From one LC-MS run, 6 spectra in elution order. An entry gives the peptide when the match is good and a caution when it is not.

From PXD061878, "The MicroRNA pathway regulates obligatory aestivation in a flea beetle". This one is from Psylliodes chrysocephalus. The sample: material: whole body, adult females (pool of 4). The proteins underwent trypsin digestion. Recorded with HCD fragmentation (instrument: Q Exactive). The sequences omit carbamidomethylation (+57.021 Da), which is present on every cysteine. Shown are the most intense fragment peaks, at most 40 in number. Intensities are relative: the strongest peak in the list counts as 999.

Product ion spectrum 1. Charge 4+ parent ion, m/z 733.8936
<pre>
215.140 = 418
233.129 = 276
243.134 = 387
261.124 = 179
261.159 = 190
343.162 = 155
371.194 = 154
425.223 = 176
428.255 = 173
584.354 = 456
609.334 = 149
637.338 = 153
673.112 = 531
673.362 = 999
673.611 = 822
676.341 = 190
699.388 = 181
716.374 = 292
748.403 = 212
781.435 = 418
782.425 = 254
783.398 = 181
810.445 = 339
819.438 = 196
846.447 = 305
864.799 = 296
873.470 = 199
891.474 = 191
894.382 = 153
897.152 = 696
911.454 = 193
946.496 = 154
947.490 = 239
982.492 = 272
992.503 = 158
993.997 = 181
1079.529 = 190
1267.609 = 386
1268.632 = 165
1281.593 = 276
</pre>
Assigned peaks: 215.140 = a2 | 243.134 = b2 | 609.334 = y11 2+ | 673.112 = y23 4+ | 673.362 = y23 4+ M+1 | 673.611 = y23 4+ M+2 | 781.435 = y7 | 810.445 = y21 3+ | 864.799 = y22 3+ | 897.152 = y23 3+
Proposed peptide: IEPYLDTNLKVEWLHNGKPLTTGHR at M+1 (low, 55%)
Neutral mass: 2931.545 Da (M+1 peak)

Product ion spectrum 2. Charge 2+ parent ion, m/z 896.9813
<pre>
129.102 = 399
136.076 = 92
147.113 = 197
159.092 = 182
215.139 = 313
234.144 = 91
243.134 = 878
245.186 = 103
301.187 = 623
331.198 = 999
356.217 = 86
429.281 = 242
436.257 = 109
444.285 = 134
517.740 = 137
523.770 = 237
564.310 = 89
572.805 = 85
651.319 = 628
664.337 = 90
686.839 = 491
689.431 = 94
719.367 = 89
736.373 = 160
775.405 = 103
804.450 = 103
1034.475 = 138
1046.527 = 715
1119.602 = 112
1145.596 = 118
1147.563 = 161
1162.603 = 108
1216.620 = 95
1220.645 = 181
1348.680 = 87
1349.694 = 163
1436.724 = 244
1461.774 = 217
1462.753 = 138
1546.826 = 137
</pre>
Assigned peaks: 129.102 = y1-H2O | 147.113 = y1 | 215.139 = a2 | 243.134 = b2 | 301.187 = y3 | 356.217 = b3 | 429.281 = y4 | 689.431 = y6 | 775.405 = y14 2+ | 804.450 = y7 | 1119.602 = y10 | 1220.645 = y11 | 1349.694 = y12 | 1436.724 = y13
Proposed peptide: IEISETSDIDLFKPGK at M+1 (fairly high, 90%)
Chemical formula: C80H130N18O28 | Matched intensity: 40% | Backbone bonds with an ion: 10 of 15 | Protein: Presequence protease, mitochondrial (PSYICH_LOCUS6277, A0A9P0CNM9) | Neutral mass: 1791.948 Da (M+1 peak) | Stretches of unproven order: I1-E2, S7-I9, L11-F12, P14-G15

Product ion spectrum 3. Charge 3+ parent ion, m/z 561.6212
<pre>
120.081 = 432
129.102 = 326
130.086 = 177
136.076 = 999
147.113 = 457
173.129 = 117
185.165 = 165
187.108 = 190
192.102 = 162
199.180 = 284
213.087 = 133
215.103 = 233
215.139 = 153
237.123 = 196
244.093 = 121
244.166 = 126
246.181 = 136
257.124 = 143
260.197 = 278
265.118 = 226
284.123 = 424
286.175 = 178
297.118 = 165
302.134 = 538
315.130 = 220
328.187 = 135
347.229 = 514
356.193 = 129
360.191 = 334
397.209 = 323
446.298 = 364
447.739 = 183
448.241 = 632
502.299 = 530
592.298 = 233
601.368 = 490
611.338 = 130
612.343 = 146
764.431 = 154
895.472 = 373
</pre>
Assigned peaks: 129.102 = y1-H2O | 130.086 = y1-NH3 | 136.076 = Y immonium | 147.113 = y1 | 237.123 = a2 | 246.181 = y2 | 257.124 = internal NAA | 265.118 = b2 | 328.187 = internal IVD | 356.193 = internal VNAA | 360.191 = b3-H2O | 502.299 = y5 | 592.298 = b5 | 601.368 = y6 | 764.431 = y7
Proposed peptide: YTIVDPDNYVNAAVK at M+1 (high, 99%)
Chemical formula: C76H116N18O25 | Matched intensity: 41% | Backbone bonds with an ion: 7 of 14 | Protein: Vitellogenin (PSYICH_LOCUS4678, A0A9P0GB72) | Neutral mass: 1681.842 Da (M+1 peak) | Stretches of unproven order: Y1-T2, I3-D5, P6-N8, N11-A13

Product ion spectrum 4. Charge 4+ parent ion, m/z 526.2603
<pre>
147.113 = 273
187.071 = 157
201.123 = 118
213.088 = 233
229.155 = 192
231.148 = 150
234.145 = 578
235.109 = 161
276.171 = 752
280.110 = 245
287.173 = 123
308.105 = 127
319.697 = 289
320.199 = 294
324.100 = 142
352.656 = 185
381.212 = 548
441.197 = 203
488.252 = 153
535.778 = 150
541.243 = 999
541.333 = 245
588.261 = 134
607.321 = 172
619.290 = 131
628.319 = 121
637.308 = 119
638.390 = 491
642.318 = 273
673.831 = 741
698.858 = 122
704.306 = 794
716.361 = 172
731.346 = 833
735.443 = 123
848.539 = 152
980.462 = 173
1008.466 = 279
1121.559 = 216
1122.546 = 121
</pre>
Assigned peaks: 147.113 = y1 | 213.088 = internal PD | 234.145 = y2 | 235.109 = internal FS | 276.171 = b2 | 280.110 = internal CF-CO | 308.105 = internal CF | 324.100 = internal YC | 352.656 = y5 2+ | 381.212 = y3 | 441.197 = internal PDID | 488.252 = b4 | 541.243 = y4 | 642.318 = b10 2+ | 698.858 = b11 2+ | 704.306 = y5 | 716.361 = b6 | 980.462 = y7
Proposed peptide: FKPDIDFKEYLYCFSK at M+2 (high, 99%)
Chemical formula: C101H142N20O27S | Matched intensity: 53% | Backbone bonds with an ion: 10 of 15 | Protein: Uncharacterized protein (PSYICH_LOCUS7784, A0A9P0GAI8) | Neutral mass: 2101.012 Da (M+2 peak) | Stretches of unproven order: F1-K2, P3-D4, I5-D6, F7-E9

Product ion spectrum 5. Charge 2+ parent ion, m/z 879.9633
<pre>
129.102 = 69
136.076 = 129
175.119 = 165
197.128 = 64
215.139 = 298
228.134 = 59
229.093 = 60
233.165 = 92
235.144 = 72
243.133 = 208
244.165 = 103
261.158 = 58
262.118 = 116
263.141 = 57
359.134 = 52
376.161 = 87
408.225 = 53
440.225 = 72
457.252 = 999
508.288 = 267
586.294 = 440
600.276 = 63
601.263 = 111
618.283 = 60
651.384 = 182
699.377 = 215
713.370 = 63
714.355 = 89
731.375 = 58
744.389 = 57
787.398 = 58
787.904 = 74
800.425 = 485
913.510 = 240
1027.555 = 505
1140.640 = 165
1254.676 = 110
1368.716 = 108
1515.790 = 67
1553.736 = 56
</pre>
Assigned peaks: 175.119 = y1 | 215.139 = a2 | 228.134 = internal NL | 229.093 = internal NN | 233.165 = internal IF-CO | 243.133 = b2 | 261.158 = internal IF | 262.118 = internal FN | 376.161 = internal FNN | 440.225 = y4-NH3 | 457.252 = y4 | 586.294 = y5 | 600.276 = b5-H2O | 601.263 = b5-NH3 | 618.283 = b5 | 699.377 = y6 | 731.375 = b6 | 800.425 = y7 | 913.510 = y8 | 1027.555 = y9 | 1140.640 = y10 | 1254.676 = y11 | 1368.716 = y12 | 1515.790 = y13
Proposed peptide: EIFNNLNLTIEPGQR at M+1 (high, 99%)
Chemical formula: C77H124N22O25 | Matched intensity: 77% | Backbone bonds with an ion: 11 of 14 | Protein: Iron-sulfur clusters transporter ABCB7, mitochondrial (PSYICH_LOCUS5968, A0A9P0GD16) | Neutral mass: 1757.912 Da (M+1 peak) | Stretches of unproven order: E1-I2, P12-Q14

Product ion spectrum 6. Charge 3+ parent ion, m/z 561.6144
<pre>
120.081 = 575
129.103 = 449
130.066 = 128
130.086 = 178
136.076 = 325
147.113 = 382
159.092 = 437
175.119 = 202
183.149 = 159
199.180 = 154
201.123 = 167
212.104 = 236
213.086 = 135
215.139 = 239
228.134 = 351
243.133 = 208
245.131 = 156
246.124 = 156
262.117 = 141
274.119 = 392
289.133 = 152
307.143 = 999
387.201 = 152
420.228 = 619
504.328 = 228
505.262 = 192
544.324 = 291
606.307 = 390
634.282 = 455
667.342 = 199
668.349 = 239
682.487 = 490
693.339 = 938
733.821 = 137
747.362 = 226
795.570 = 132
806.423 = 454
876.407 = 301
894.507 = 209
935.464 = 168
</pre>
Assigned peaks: 120.081 = F immonium | 129.103 = y1-H2O | 130.086 = y1-NH3 | 147.113 = y1 | 159.092 = W immonium | 201.123 = internal LS | 215.139 = internal EL-CO | 243.133 = internal EL | 246.124 = internal SW-CO | 262.117 = internal NF | 274.119 = internal SW | 289.133 = y2-H2O | 307.143 = y2 | 387.201 = internal LSW | 420.228 = y3 | 606.307 = y4 | 634.282 = b5 | 693.339 = y5 | 747.362 = b6 | 806.423 = y6 | 876.407 = b7 | 935.464 = y7
Proposed peptide: DKNFELELSWICK at M+1 (high, 99%)
Chemical formula: C76H116N18O23S | Matched intensity: 67% | Backbone bonds with an ion: 8 of 12 | Protein: Proteasome subunit alpha type (PSYICH_LOCUS2210, A0A9P0CDY8) | Neutral mass: 1681.821 Da (M+1 peak) | Stretches of unproven order: D1-E5